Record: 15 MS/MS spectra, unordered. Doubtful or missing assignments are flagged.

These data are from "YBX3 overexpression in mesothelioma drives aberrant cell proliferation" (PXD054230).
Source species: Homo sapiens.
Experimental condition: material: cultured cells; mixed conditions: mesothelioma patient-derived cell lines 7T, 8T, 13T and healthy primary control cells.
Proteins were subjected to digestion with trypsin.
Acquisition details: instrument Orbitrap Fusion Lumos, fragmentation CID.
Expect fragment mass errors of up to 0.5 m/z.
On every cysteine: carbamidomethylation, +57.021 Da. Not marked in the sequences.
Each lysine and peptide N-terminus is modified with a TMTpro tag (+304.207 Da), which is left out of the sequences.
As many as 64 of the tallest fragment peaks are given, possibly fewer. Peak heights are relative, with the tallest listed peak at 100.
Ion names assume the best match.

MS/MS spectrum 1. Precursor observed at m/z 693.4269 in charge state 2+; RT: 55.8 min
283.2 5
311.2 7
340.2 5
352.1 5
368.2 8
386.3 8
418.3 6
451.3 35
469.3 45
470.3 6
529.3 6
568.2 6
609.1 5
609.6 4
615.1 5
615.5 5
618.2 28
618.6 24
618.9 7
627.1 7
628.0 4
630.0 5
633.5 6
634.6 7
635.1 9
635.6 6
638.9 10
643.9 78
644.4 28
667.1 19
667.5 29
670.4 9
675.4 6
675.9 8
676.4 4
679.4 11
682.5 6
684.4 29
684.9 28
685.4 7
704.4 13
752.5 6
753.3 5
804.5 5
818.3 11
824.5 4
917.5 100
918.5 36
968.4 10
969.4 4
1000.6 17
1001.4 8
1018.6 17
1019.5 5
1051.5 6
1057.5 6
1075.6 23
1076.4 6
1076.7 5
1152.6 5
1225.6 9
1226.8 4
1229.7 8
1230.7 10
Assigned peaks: none
Peptide: none found

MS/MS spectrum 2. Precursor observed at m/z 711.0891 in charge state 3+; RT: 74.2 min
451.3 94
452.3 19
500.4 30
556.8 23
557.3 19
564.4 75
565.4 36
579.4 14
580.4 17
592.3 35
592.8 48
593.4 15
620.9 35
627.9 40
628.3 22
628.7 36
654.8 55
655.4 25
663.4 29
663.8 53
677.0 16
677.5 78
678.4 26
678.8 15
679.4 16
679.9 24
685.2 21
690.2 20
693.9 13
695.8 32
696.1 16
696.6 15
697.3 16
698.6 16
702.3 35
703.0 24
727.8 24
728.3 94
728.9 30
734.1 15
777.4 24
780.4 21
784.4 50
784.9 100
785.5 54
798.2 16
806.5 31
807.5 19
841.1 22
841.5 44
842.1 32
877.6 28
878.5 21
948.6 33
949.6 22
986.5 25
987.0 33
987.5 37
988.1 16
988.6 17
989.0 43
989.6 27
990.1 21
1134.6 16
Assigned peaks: {"y1 +K": 451.3, "y2 +I": 564.4, "y3 +L": 677.5, "y4 +E": 806.5, "y5 +A": 877.6, "y6 +A": 948.6, "b7 2+": 556.8, "b8 2+ +A": 592.3, "b9 2+ +A": 627.9, "b10 2+ +A": 663.8, "b11 2+ +E": 728.3, "b12 2+ +L": 784.9, "b13 2+ +I": 841.5, "y1 isotope": 452.3, "y2 isotope": 565.4, "y3 isotope": 678.4, "y4 isotope": 807.5, "y6 isotope": 949.6}
Peptide: ILVQGCHAAAELIK
Estimated confidence: high
Lower-ranked matches: none in contention
Order not shown by the fragments: I1-H7

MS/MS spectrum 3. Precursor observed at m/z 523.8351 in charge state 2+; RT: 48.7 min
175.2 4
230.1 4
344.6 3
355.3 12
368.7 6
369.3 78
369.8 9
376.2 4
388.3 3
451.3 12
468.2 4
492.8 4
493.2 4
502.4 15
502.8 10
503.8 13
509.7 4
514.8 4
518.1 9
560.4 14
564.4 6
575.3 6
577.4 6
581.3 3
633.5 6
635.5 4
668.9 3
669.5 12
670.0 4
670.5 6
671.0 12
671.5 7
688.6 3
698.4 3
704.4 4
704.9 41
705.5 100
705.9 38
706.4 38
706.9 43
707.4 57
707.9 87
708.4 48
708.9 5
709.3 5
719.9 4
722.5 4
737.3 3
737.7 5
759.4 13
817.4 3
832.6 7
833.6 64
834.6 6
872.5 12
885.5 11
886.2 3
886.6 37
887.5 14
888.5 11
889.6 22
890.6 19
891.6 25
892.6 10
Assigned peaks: none
Peptide: none found

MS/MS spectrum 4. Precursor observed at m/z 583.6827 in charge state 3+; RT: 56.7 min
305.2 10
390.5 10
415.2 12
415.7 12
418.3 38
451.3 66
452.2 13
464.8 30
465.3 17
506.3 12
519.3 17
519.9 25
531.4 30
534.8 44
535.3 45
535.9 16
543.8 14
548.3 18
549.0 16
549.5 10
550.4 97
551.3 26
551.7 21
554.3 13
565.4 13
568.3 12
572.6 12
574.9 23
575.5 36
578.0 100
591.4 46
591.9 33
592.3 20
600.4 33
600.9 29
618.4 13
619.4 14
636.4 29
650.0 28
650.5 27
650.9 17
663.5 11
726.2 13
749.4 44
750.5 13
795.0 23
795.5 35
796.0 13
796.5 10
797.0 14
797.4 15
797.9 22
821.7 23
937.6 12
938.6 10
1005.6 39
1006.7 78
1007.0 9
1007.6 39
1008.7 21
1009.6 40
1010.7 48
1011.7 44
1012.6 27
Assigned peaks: {"y1 +K": 451.3, "y2 +V": 550.4, "y3 +I": 663.5, "y5 +GT": 821.7, "b1 +C": 465.3, "b5 2+": 415.2, "b6 2+ +V": 464.8, "b8 2+ +GT": 543.8, "b9 2+ +I": 600.4, "b10 2+ +V": 650.0, "p-H2O 3+": 578.0, "y1 isotope": 452.2, "y2 isotope": 551.3}
Peptide: CGHGIVGTIVK
Estimated confidence: low
Lower-ranked matches: none in contention

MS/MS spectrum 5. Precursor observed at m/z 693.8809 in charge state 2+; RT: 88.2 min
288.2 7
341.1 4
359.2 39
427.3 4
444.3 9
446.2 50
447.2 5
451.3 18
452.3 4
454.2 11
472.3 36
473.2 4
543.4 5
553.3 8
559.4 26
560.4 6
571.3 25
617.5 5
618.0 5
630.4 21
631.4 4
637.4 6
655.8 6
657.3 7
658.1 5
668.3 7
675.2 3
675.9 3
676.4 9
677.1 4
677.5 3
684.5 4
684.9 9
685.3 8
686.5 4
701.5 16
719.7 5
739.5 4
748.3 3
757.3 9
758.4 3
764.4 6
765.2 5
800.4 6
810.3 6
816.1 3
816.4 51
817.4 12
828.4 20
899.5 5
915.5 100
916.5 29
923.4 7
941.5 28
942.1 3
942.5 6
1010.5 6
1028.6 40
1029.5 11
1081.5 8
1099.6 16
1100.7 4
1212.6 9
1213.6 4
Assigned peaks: none
Peptide: no confident match

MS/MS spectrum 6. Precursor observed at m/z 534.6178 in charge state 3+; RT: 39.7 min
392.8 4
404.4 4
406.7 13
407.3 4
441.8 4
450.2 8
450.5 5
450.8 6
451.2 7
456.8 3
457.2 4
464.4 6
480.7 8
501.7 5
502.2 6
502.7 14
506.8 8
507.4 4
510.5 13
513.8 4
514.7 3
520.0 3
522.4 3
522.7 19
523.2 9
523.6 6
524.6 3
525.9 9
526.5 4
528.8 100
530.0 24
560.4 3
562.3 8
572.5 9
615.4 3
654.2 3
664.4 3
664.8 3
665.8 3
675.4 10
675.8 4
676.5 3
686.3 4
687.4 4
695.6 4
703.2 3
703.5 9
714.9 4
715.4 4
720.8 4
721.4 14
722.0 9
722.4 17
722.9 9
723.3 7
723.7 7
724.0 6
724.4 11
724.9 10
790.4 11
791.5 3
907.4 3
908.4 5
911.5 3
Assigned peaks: {"y5": 572.5, "y6 +M": 703.5, "y7 +S": 790.4, "b3 +ALA": 560.4, "b4 +D": 675.4, "b5 2+ +H": 406.7, "p-H2O 3+": 528.8, "y7 isotope": 791.5}
Peptide: ALADHSMAQTPR
Estimated confidence: moderate
Lower-ranked matches: none in contention

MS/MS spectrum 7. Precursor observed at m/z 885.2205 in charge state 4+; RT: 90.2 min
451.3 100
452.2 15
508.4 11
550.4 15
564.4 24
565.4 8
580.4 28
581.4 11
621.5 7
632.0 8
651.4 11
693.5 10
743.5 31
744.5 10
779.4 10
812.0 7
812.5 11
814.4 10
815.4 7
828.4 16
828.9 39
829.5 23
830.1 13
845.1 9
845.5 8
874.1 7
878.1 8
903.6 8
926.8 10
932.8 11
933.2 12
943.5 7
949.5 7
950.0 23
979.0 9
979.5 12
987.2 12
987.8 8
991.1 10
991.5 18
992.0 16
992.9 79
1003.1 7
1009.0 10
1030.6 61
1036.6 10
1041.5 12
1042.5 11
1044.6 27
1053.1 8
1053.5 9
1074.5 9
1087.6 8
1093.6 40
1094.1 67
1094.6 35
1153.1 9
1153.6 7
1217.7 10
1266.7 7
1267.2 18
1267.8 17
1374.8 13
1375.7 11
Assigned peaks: {"y1 +K": 451.3, "y2 +E": 580.4, "y3 +Y": 743.5, "y4 +A": 814.4, "y5 +E": 943.5, "y6 +T": 1044.6, "y15 2+": 992.0, "b14 2+": 828.9, "b15 2+ +V": 878.1, "b16 2+ +P": 926.8, "b17 2+ +E": 991.1, "b18-H2O 2+": 1030.6, "y1 isotope": 452.2, "y2 isotope": 581.4, "y3 isotope": 744.5}
Peptide: AALAGGTTMIIDHVVPEPESSLTEAYEK
Estimated confidence: high
Lower-ranked matches: none in contention
Order not shown by the fragments: A1-H13, P18-L22

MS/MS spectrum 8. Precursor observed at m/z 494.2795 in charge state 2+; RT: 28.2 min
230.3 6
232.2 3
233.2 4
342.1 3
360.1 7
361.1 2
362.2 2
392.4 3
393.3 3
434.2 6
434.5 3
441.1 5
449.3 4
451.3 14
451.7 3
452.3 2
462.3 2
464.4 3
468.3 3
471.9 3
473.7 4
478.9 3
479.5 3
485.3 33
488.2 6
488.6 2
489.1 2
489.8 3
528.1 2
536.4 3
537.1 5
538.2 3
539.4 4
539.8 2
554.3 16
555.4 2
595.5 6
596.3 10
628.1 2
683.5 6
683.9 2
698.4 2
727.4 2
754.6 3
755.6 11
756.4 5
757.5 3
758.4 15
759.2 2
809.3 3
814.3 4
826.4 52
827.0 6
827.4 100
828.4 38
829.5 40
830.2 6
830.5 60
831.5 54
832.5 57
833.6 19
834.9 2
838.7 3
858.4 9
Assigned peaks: none
Peptide: unidentified

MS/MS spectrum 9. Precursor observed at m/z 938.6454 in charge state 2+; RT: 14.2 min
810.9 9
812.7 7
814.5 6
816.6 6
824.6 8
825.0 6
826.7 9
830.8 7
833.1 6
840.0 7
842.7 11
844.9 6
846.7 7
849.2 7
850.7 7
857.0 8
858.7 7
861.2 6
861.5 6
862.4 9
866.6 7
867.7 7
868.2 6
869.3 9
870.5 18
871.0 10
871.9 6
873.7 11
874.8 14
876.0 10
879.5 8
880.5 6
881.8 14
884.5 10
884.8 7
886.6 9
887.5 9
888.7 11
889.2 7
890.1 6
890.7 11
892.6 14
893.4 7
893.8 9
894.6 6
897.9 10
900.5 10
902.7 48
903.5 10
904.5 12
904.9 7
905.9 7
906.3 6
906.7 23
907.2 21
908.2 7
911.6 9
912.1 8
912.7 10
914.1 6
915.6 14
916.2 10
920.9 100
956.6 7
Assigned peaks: none
Peptide: unassigned

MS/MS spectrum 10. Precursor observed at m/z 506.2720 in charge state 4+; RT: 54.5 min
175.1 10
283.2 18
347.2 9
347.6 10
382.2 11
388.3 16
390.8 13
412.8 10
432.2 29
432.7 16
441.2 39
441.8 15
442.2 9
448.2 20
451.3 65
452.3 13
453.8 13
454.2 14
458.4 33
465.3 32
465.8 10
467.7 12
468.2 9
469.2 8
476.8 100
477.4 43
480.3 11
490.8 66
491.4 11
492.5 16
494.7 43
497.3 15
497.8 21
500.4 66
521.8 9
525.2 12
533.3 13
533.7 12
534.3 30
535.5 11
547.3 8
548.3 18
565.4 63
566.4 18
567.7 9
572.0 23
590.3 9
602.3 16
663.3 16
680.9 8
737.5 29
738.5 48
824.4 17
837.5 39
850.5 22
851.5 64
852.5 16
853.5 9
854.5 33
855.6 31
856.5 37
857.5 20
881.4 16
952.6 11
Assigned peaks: none
Peptide: unknown

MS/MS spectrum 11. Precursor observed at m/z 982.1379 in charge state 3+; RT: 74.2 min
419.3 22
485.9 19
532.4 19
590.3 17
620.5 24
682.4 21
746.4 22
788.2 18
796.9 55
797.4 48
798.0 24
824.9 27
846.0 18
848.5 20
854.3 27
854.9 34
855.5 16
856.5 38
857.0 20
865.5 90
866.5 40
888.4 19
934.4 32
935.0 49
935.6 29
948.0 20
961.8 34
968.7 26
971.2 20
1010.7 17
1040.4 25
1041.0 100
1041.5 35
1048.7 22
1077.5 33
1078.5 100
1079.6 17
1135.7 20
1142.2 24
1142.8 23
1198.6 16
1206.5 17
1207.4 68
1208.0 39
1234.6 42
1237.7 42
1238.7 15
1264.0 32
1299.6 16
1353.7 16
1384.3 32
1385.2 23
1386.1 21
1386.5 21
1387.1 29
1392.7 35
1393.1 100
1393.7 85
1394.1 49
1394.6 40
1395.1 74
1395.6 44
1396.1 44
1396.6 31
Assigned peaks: {"y7": 865.5, "y9 +PD": 1077.5, "y10 +E": 1206.5, "y12 2+ +ER": 746.4, "y13 2+ +T": 796.9, "y14 2+ +D": 854.9, "y20 2+": 1207.4, "y21 2+ +I": 1264.0, "b1 +N": 419.3, "b2 +I": 532.4, "b5 +PQM": 888.4, "b8 +SFD": 1237.7, "b13 2+": 934.4, "b15 2+ +PD": 1041.0, "y7-NH3": 848.5, "y7 isotope": 866.5, "b8 isotope": 1238.7}
Peptide: NIPQMSFDDTEREPDQTFSLNR
Estimated confidence: high
Lower-ranked matches: none in contention
Order not shown by the fragments: P3-M5, S6-D8, E11-R12, P14-D15, Q16-R22

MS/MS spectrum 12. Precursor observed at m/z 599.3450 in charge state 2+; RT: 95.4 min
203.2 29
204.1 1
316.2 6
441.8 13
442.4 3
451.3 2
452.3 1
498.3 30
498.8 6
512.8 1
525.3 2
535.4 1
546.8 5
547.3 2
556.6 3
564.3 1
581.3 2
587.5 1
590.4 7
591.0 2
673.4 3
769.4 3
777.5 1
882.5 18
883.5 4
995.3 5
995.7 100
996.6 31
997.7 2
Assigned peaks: none
Peptide: no peptide assigned

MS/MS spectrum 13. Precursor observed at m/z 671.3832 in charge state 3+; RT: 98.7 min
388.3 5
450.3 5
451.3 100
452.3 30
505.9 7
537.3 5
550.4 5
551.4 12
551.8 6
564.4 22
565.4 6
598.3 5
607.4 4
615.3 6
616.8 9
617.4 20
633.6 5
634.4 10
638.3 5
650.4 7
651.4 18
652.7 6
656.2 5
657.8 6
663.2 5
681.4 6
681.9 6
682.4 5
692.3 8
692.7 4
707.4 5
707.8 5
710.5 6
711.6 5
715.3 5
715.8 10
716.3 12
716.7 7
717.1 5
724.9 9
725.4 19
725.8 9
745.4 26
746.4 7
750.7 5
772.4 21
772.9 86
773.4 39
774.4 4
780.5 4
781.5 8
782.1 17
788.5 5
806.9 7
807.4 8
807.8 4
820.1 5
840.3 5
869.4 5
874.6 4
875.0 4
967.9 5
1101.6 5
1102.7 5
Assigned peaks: {"y1 +K": 451.3, "y2 +L": 564.4, "y3 +S": 651.4, "y4 +E": 780.5, "y6 2+ +VM": 505.9, "b4": 745.4, "b7 +PCV": 1101.6, "b7 2+": 551.4, "b8 2+ +M": 616.8, "b10 2+ +ES": 725.4, "b11 2+ +L": 781.5, "b10-H2O 2+": 715.8, "b11-H2O 2+": 772.4, "y8 2+ or y3-NH3": 634.4, "y1 isotope": 452.3, "y2 isotope": 565.4, "b4 isotope": 746.4}
Peptide: LVDLPCVMESLK
Estimated confidence: high
Lower-ranked matches: none in contention
Order not shown by the fragments: L1-L4, P5-C6

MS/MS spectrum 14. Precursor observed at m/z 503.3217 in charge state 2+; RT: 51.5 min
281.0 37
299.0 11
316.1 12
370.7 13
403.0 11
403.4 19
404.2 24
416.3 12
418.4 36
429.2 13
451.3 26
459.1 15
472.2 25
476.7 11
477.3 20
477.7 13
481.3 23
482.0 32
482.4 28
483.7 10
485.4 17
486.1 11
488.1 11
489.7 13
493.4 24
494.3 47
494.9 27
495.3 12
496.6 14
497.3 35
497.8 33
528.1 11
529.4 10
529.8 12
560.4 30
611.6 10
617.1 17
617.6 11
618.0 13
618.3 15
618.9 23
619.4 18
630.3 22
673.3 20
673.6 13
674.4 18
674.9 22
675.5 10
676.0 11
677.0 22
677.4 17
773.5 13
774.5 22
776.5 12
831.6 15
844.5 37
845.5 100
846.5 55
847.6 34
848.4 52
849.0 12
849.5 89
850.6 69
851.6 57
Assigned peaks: {"y6": 630.3, "b3 +AAL": 560.4, "b4 +L": 673.3, "b5 +T": 774.5, "b6 +G": 831.6, "b2-H2O or y4-NH3": 429.2, "p-H2O 2+": 494.3}
Peptide: AALLTGR
Estimated confidence: very low
Lower-ranked matches: AITIAGR - very low; ATAAVLR - very low

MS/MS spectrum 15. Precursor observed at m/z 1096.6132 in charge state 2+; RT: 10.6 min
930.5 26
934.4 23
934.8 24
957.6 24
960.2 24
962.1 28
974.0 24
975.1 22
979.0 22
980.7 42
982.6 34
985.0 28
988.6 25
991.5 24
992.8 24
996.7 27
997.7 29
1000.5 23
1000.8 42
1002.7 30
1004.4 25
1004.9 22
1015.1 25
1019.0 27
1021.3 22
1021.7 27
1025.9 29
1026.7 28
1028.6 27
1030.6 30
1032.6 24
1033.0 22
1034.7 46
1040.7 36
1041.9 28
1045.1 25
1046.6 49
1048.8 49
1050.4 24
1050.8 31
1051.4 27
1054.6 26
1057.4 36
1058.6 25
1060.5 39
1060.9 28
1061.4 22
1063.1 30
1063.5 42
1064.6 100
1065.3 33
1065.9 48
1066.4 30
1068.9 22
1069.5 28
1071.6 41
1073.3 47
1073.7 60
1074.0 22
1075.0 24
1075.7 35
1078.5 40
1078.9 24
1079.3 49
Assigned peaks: none
Peptide: unidentified